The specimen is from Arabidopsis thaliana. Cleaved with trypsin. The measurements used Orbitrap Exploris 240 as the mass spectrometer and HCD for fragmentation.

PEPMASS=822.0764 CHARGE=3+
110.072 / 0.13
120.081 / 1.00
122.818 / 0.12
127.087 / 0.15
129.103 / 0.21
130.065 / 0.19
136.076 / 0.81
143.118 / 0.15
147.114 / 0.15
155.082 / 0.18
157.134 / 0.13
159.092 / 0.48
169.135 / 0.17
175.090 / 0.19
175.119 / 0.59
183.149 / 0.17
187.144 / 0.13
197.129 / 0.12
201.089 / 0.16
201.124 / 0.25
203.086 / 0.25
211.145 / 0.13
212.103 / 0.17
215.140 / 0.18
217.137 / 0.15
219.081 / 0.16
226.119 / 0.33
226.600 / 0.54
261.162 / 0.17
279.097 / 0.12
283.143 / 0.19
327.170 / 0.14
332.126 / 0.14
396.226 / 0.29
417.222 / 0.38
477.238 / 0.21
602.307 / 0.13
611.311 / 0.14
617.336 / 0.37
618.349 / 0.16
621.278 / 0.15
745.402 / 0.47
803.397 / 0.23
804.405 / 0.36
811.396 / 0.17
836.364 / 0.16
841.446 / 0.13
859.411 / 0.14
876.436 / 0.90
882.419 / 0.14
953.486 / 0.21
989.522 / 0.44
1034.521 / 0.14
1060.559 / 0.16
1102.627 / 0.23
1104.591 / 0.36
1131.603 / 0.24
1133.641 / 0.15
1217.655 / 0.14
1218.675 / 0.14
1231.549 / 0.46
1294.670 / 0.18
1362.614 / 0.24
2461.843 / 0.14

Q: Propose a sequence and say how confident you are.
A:
1) PNAISQAEAAYDMLLMQSLNQR (prob. 99%)

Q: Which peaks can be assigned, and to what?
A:
175.12: y1
417.22: y3
617.34: y5
745.40: y6
876.44: y7
989.52: y8
212.10: b2
283.14: b3
396.23: b4
611.31: b6
811.40: b8
882.42: b9
953.49: b10
1231.55: b12
1362.61: b13
859.41: y7-17
136.08: imm Y

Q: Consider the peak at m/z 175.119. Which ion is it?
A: m/z 175.119 is labelled y1, which refers to the last residue (R), charge 1+.

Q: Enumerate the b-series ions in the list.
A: b2, b3, b4, b6, b8, b9, b10, b12 and b13.